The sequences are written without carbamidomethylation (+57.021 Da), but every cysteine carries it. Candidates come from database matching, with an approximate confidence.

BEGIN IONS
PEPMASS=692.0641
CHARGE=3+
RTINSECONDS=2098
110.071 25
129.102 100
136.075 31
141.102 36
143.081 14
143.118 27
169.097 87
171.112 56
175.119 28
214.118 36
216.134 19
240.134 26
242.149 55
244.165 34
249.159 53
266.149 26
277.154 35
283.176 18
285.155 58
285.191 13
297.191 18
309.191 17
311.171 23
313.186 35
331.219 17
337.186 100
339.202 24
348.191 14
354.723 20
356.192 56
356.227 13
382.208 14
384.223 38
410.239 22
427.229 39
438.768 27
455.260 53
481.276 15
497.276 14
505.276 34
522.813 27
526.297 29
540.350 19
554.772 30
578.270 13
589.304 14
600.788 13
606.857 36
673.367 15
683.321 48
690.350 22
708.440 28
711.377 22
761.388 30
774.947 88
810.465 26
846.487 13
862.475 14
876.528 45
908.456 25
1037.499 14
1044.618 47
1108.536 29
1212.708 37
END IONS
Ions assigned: y2 +PK = 244.165, y5 +PAK = 540.350, y7 +PA = 708.440, y7^2 = 354.723, y9 +PA = 876.528, y9^2 = 438.768, y11 +PA = 1044.618, y11^2 = 522.813, y13 +PA = 1212.708, y13^2 = 606.857, y17^2 = 774.947, y18^2 +A = 810.465, b2 +VA = 171.112, b3 +A = 242.149, b4 +A = 313.186, b5 +A = 384.223, b6 +A = 455.260, b7 +A = 526.297, b11 = 862.475, y1-H2O = 129.102, a2 = 143.118, a4 = 285.191, a5 = 356.227, int AAA = 214.118, int AAP = 240.134, int PAP = 266.149, int AAAA = 285.155, int PAK = 297.191, int AAAP = 311.171, int APAP = 337.186, int PAPAPA = 505.276
Proposed peptide: VAAAAAAPAPAPAPAPAPAPAKPK
Match confidence: 99%
Calculated mass: 2073.1735 Da
Error: -1.5 ppm
Intensity explained: 58%
Protein's organism: Homo sapiens
Precursor neutral mass: 2073.170 Da

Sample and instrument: The material is from Homo sapiens. Fragment ions were generated by HCD.